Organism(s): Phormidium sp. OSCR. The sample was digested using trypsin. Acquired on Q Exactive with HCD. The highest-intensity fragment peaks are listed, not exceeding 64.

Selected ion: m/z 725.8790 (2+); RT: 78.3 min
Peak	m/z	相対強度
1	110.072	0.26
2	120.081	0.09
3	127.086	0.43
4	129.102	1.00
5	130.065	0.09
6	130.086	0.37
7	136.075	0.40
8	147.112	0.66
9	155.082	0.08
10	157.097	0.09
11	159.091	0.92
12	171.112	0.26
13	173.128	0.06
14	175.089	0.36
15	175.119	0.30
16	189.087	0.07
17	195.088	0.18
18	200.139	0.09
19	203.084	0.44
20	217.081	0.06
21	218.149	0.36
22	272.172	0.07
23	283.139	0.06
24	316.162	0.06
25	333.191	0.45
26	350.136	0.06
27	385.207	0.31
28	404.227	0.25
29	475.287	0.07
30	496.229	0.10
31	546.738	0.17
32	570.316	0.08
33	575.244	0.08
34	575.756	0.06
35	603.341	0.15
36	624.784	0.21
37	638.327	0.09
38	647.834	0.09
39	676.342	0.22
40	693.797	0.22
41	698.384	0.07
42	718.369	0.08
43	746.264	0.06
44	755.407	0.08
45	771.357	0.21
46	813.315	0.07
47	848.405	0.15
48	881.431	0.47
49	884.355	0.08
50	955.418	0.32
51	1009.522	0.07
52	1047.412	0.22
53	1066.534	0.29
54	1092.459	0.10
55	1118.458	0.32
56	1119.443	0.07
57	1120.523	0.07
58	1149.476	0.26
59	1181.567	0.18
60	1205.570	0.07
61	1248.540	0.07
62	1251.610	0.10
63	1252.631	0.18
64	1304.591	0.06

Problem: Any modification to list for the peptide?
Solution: No modifications to list.

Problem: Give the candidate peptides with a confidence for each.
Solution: VGLDGKYDQSGLAK
Match confidence: 0.99

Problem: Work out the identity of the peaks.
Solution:
a2 129.102
y1-17 130.086
imm. Y 136.075
y1 147.112
b2 157.097
y2-18 200.139
y2 218.149
b4 385.207
y5 475.287
b6 570.316
y6 603.341
y12^2 647.834
y13^2 676.342
y7 718.369
b8 848.405
y8 881.431
y9 1009.522
y10 1066.534
b11 1120.523
y11 1181.567
Further peaks fit a co-eluting peptide: AMVGHSDDAYAWK [z=2] - b2 203.084, y2 333.191, y3 404.227, b5 496.229, y5 638.327, b8 813.315, b9 884.355, b10 1047.412, b11 1118.458